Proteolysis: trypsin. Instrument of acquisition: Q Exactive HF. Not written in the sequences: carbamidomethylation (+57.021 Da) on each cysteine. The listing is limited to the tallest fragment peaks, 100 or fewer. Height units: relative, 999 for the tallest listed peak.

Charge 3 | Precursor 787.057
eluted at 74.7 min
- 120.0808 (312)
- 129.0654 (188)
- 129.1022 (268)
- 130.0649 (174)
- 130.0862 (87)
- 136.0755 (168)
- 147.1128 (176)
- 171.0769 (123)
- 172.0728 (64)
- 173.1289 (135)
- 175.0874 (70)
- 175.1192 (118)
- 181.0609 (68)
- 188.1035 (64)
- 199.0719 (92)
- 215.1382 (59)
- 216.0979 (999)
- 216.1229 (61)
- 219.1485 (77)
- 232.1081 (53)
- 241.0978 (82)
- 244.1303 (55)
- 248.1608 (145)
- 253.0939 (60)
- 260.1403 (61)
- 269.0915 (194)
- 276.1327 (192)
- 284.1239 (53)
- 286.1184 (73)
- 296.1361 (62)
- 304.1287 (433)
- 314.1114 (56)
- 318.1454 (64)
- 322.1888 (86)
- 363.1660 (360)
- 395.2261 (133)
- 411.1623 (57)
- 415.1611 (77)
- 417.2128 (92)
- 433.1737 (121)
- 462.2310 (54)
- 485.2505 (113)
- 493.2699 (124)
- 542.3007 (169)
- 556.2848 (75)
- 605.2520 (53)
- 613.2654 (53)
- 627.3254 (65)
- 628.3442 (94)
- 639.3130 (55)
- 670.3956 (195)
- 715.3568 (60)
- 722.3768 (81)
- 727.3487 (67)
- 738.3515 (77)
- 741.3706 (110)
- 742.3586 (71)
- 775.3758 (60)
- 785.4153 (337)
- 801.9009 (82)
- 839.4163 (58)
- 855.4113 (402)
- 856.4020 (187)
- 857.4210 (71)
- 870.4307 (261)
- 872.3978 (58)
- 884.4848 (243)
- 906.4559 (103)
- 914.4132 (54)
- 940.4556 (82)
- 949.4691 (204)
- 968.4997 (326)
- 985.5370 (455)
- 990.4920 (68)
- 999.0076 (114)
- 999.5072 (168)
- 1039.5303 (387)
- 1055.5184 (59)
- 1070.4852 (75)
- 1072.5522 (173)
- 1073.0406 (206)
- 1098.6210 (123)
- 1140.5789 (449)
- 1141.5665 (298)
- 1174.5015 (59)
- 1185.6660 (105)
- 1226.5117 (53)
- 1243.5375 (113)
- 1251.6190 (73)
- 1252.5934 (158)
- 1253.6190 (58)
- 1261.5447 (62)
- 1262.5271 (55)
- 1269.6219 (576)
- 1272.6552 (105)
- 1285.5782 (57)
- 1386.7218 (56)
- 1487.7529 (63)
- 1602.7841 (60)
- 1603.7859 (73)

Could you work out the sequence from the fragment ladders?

The precursor at m/z 787.057 with charge 3+ has a neutral mass of 2358.149 Da.

y series read C-terminus first; origin at water plus a proton (19.018):
y1 147.1128: +128.0950 = K
y2 248.1608: +101.0480 = T
y3 395.2261: +147.0653 = F
y4 542.3007: +147.0746 = F
y5 670.3956: +128.0949 = K
y6 785.4153: +115.0197 = D
y7 884.4848: +99.0695 = V
y8 985.5370: +101.0522 = T
y9 1098.6210: +113.0840 = L/I
y10 1185.6660: +87.0450 = S
y12 1386.7218: +201.0558 = a gap that may be N + S (this step gives no order)
y13 1487.7529: +101.0311 = T
y14 1602.7841: +115.0312 = D
Beyond the last y ion, up to the whole peptide (MH+): 756.37 = a stretch that the mass alone does not identify

b series, N-terminal end first, starting from the mass of a proton (1.007):
b2 216.0979: +215.0906 = a gap that may be N + T, or Q + S (this step gives no order)
b3 363.1660: +147.0681 = F
b4 462.2310: +99.0650 = V
b? 872.3978: +410.1668 = a stretch that the mass alone does not identify
b? 1174.5015: +302.1037 = a stretch that the mass alone does not identify
b? 1261.5447: +87.0432 = S

Joining the ladders at b 462.2310 and y 1602.7841: 295.15 = a stretch that the mass alone does not identify

Result: <215.0906>FV<295.15>DT<201.0558>SLTVDKFFTK, incomplete where a mass is shown. I and L are not distinguished.

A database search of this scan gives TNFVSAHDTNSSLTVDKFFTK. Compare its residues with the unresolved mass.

Gap 215.0906 -> TN (215.091)
Gap 295.15 -> SAH (295.128)
Gap 201.0558 -> NS (201.075)
The peptide's calculated mass is 2358.149 Da.

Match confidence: almost certain
Peak labels: 216.10 -> b2, 985.54 -> y8, 363.17 -> b3, 785.42 -> y6, 968.50 -> y8-NH3, 120.08 -> imm(F), 129.10 -> y1-H2O, 870.43 -> y15^2+, 884.48 -> y7, 949.47 -> y17^2+, 670.40 -> y5, 147.11 -> y1, 1072.55 -> y19^2+, 542.30 -> y4, 999.51 -> y18^2+ isotope, 248.16 -> y2, 395.23 -> y3, 493.27 -> y8^2+, 1098.62 -> y9, 999.01 -> y18^2+, 1243.54 -> b12-H2O, 1185.67 -> y10, 628.34 -> y11-NH3^2+, 199.07 -> b2-NH3, 130.09 -> y1-NH3, 940.46 -> y17-H2O^2+, 801.90 -> y14^2+, 738.35 -> b14^2+, 1603.79 -> y14 isotope, 990.49 -> y18-NH3^2+, 188.10 -> a2, 1487.75 -> y13, 1261.54 -> b12, 296.14 -> internal-SAH, 715.36 -> y19^3+, 253.09 -> internal-HD, 1602.78 -> y14, 215.14 -> internal-LT, 1174.50 -> b11, 872.40 -> b8, 411.16 -> internal-SAHD, 1386.72 -> y12, 244.13 -> internal-DK, 462.23 -> b4